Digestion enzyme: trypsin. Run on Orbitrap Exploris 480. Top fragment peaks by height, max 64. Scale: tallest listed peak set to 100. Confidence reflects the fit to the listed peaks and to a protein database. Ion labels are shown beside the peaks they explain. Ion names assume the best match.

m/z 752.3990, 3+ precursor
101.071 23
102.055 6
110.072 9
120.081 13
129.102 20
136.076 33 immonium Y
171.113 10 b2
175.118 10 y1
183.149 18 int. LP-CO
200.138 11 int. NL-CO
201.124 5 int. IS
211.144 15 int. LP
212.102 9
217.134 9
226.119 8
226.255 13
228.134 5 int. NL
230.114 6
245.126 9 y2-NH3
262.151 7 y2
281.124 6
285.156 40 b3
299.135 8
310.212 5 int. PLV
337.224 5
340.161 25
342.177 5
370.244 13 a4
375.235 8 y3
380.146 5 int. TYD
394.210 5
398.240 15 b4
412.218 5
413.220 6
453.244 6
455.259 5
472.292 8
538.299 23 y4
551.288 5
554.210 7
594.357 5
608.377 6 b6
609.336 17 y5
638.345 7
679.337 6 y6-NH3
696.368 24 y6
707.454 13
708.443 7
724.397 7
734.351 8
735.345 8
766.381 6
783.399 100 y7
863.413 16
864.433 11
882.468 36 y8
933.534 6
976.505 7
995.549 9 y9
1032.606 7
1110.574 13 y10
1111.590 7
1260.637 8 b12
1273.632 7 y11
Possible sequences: {"VANLPLVSSTYDLVSSAYISR": "99%"}
Modified residues: none | Calculated mass: 2254.1845 Da | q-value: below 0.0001